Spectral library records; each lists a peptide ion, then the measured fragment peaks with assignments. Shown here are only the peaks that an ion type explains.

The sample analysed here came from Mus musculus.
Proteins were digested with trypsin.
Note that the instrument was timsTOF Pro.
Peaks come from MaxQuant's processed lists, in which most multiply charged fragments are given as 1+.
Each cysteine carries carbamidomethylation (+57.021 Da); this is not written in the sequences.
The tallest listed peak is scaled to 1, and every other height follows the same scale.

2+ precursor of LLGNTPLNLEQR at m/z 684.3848
1. 432.213 0.10 <y3>
2. 482.254 0.07 <b5-NH3>
3. 545.300 0.08 <y4>
4. 618.834 0.05 <y11-H2O++>
5. 659.346 0.44 <y5>
6. 675.863 0.05 <prec-NH3++>
7. 772.435 0.15 <y6>
8. 869.483 1.00 <y7>
9. 970.539 0.14 <y8>
10. 1066.566 0.09 <y9-H2O>
11. 1084.574 0.08 <y9>
12. 1123.585 0.15 <y10-H2O>
13. 1124.556 0.05 <y10-NH3>
14. 1141.594 0.45 <y10>
ID confidence: confident, 99%

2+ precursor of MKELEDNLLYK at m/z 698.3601
1. 310.174 0.26 <y2>
2. 371.168 0.08 <b3-H2O>
3. 389.186 0.14 <b3>
4. 502.265 0.07 <b4>
5. 765.413 0.07 <y6>
6. 894.451 0.11 <y7>
7. 1007.531 0.29 <y8>
8. 1136.584 0.46 <y9>
9. 1264.663 0.36 <y10>
10. 1395.713 1.00 <prec>
ID confidence: confident, 99%